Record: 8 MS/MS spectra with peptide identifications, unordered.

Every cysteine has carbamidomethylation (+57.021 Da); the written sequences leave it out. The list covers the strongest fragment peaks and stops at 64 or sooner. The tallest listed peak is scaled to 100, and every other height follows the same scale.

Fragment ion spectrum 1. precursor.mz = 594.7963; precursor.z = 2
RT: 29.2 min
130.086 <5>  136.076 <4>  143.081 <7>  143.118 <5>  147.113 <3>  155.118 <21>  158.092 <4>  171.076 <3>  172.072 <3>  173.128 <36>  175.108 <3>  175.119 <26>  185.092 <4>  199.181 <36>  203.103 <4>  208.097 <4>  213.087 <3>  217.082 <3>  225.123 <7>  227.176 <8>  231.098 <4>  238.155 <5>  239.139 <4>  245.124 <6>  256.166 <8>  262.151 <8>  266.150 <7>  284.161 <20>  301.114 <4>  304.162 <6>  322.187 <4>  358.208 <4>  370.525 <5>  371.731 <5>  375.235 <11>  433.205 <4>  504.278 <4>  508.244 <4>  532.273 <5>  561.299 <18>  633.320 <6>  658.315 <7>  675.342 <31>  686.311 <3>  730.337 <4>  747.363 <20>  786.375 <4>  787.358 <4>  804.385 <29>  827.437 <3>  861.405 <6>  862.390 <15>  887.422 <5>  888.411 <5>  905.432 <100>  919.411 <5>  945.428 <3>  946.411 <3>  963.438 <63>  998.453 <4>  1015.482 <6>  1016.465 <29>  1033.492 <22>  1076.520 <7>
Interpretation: (ac)-LQTENGELSR
Reliability: 99%
Monoisotopic mass: 1187.5782 Da
Ion assignments:
y8 905.432
y6 675.342
y7 804.385
y9-NH3 1016.465
y1 175.119
y9 1033.492
b2 284.161
y5 561.299
y3 375.235
a2 256.166
y2 262.151
y6-NH3 658.315
b2-H2O 266.150
y2-NH3 245.124
y9-H2O 1015.482
y8-H2O 887.422
y8-NH3 888.411
internal ENG 301.114
y7-H2O 786.375
internal TE-CO 203.103
y4 504.278
y9-H2O 2+ 508.244
y1-NH3 158.092
y7-NH3 787.358
y3-NH3 358.208
internal TE 231.098
internal NG 172.072
internal TE-H2O 213.087

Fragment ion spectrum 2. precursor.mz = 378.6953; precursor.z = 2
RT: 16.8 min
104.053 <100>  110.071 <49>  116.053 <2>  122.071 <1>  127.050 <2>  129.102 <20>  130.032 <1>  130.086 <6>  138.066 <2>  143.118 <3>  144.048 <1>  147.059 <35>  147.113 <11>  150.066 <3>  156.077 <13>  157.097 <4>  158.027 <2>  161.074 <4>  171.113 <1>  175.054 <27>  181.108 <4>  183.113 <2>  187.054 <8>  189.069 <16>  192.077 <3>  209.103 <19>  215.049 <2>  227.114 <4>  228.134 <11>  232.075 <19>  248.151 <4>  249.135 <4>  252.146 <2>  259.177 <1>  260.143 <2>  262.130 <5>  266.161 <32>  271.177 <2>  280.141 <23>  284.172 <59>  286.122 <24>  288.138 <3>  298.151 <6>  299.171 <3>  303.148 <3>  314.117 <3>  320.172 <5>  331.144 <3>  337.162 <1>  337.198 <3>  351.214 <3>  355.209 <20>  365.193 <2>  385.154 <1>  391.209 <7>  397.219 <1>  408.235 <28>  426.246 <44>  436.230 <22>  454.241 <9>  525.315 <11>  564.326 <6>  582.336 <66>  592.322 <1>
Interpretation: (carb)-MGVAAHK
Reliability: 99%
Monoisotopic mass: 755.3748 Da
Ion assignments:
M immonium 104.053
y6 582.336
y2 284.172
H immonium 110.071
y4 426.246
a1 147.059
y2-H2O 266.161
y4-H2O 408.235
b1 175.054
internal AAH 280.141
y3 355.209
y1-H2O 129.102
b2 232.075
internal AH 209.103
internal GVA 228.134
y1 147.113
y5 525.315
y1-NH3 130.086
internal AH-CO 181.108
internal GV 157.097
y3-H2O 337.198
internal GVAA 299.171
internal VA-CO 143.118
a3 303.148
b3 331.144
internal VA 171.113

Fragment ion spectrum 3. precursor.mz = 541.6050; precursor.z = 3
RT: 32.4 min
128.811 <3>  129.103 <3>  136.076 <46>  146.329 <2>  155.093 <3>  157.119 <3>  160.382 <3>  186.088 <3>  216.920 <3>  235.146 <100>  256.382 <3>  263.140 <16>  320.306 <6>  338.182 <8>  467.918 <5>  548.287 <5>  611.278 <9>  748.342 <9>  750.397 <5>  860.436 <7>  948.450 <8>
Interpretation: YVGQNLSIHSGQ(deam)YR
Reliability: 90%
Monoisotopic mass: 1621.7849 Da
Ion assignments:
a2 235.146
Y immonium 136.076
b2 263.140
y6 748.342
y5 611.278
y2 338.182
y8 948.450
internal GQ 186.088

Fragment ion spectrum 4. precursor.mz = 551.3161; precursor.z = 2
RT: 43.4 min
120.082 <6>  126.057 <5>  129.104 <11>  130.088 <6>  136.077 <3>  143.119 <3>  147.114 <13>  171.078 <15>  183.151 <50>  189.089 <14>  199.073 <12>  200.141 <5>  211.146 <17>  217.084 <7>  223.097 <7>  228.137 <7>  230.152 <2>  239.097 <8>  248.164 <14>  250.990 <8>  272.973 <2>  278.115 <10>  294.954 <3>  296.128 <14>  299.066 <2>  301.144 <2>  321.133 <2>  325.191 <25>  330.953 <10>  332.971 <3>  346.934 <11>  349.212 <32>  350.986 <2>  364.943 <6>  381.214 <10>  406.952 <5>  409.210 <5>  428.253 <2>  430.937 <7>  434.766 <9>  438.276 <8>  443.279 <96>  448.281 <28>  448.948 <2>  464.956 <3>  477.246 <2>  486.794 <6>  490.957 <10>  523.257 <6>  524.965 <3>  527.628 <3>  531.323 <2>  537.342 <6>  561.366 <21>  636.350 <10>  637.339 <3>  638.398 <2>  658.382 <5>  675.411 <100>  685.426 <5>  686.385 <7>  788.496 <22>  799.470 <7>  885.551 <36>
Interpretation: Q(deam)SPINIVTTK
Reliability: 99%
Monoisotopic mass: 1100.6077 Da
Ion assignments:
y6 675.411
y8 2+ 443.279
internal PI-CO 183.151
y8 885.551
y3 349.212
y4 448.281
internal PIN 325.191
y7 788.496
y5 561.366
internal PI 211.146
a2 189.089
b3-H2O 296.128
y2 248.164
y1 147.114
b2-H2O 199.073
y1-H2O 129.104
y8-NH3 2+ 434.766
internal PINI 438.276
b2 217.084
internal IN 228.137
y9 2+ 486.794
y1-NH3 130.088
internal PINIV 537.342
b5-H2O 523.257
b4-H2O 409.210
internal IN-CO 200.141
y6-NH3 658.382
internal PINIVT 638.398
y2-H2O 230.152
internal NIVT 428.253

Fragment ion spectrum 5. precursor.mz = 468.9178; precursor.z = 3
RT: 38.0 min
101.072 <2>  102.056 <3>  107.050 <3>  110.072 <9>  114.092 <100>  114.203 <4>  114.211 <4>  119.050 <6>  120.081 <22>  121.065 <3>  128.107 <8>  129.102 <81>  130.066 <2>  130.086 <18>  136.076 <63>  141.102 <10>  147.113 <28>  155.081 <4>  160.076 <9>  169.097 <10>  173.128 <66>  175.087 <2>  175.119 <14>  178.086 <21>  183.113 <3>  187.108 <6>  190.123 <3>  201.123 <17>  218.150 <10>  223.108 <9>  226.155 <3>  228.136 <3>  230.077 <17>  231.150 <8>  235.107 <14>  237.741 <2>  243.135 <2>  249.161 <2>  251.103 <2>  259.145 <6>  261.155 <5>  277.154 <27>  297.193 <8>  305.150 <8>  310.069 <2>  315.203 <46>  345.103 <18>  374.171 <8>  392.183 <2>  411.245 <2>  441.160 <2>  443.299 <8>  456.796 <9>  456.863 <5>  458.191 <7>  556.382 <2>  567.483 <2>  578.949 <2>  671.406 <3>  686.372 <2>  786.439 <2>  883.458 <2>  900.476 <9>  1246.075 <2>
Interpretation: (ac)-VYSLNDDLKPAK
Reliability: 99%
Monoisotopic mass: 1403.7296 Da
Ion assignments:
a1 114.092
y1-H2O 129.102
Y immonium 136.076
y3 315.203
y1 147.113
a2 277.154
internal NDD 345.103
y1-NH3 130.086
y2-NH3 201.123
internal ND 230.077
y2 218.150
internal PA 169.097
internal PA-CO 141.102
y8 900.476
internal YS-CO 223.108
y3-H2O 297.193
b3-H2O 374.171
b2 305.150
y4 443.299
internal LNDD 458.191
y6 671.406
internal LN 228.136
internal KP 226.155
y7 786.439
y8-NH3 883.458
y5 556.382
b3 392.183
internal YS 251.103

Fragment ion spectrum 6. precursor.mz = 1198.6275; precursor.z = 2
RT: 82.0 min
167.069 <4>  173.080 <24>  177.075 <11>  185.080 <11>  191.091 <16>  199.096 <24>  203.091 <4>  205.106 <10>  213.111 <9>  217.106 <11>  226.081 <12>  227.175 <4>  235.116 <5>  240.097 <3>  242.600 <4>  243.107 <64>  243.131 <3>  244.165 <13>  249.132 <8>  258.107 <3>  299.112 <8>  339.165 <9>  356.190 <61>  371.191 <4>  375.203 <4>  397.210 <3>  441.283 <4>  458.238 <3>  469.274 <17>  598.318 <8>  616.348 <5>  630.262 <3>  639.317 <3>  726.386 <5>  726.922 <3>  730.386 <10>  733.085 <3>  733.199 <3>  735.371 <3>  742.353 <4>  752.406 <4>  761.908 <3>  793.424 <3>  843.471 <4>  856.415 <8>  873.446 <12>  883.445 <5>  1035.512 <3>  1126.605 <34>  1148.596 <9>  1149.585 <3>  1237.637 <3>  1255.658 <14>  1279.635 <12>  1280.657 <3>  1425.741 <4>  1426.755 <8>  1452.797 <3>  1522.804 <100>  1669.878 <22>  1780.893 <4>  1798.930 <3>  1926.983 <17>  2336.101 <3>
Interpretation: NQLIEQFPGIEPWLNQIMPK picked at isotope +1
Reliability: 90%
Monoisotopic mass: 2394.2406 Da
Ion assignments:
y13 1522.804
b2 243.107
b3 356.190
y9 1126.605
y14 1669.878
y16 1926.983
b4 469.274
y10 1255.658
y2 244.165
b2-NH3 226.081
b7 873.446
y6 730.386
b3-NH3 339.165
y12 13C 1426.755
b5 598.318
b7-NH3 856.415
b6 726.386
y5 616.348
y12 1425.741
a4 441.283
internal PWLNQI 752.406
y3 375.203
internal LI 227.175
internal IEQ 371.191
y7 843.471
y15-NH3 1780.893
internal EQ-H2O 240.097
internal PGIE 397.210
y10-H2O 1237.637
y13 2+ 761.908
internal IE 243.131
internal EQ 258.107

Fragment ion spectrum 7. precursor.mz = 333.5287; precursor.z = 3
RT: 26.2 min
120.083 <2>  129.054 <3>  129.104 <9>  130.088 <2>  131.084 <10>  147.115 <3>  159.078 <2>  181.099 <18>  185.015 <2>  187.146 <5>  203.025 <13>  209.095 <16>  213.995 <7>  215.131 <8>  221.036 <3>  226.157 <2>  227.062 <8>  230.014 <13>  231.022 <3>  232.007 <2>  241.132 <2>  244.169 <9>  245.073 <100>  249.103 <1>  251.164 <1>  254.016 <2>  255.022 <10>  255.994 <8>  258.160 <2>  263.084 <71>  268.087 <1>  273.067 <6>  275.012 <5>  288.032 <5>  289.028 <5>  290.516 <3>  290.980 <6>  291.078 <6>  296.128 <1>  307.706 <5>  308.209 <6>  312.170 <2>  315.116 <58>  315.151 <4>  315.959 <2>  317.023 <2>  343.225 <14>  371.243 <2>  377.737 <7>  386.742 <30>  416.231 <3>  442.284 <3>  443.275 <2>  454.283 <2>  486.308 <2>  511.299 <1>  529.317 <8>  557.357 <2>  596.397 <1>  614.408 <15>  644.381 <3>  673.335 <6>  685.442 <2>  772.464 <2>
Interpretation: Q(deam)PSATRLPK
Reliability: 99%
Monoisotopic mass: 997.5556 Da
Ion assignments:
y7 2+ 386.742
b2-H2O 209.095
y5 614.408
y6 2+ 343.225
y2 244.169
y1-H2O 129.104
y7-H2O 2+ 377.737
y5 2+ 307.706
y1 147.115
y8 3+ 290.516
y1-NH3 130.088
y2-H2O 226.157
y6 685.442
y5-H2O 596.397
b3-H2O 296.128

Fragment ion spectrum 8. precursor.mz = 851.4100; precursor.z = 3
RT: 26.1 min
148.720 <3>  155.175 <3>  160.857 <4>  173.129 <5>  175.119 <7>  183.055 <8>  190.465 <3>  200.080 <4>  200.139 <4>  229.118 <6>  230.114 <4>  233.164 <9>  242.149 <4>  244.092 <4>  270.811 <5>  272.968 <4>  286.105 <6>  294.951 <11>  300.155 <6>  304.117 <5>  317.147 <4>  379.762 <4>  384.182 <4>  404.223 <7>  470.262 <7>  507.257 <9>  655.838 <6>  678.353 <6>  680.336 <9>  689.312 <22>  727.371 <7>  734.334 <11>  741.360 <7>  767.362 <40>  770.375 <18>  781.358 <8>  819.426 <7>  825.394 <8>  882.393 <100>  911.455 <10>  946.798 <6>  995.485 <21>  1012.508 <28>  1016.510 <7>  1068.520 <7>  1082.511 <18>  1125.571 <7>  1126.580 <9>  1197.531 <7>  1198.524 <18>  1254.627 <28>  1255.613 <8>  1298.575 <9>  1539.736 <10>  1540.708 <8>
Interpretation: (carb)-LFLDHDKTLQTDSIDSFETQR
Reliability: 98%
Monoisotopic mass: 2551.2191 Da
Ion assignments:
y7 882.393
y6 767.362
b10 1254.627
y8 995.485
y13 2+ 770.375
y9 1082.511
y13 1539.736
y11 1298.575
y5 680.336
b9 1126.580
b8 2+ 507.257
b13-NH3 1540.708
y10 1197.531
y3 404.223
y1 175.119
internal LD 229.118
b11 2+ 678.353
y6 2+ 384.182
internal LQ 242.149
internal QT 230.114

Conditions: Sample from Homo sapiens. Digestion: trypsin. Fragmentation type: HCD.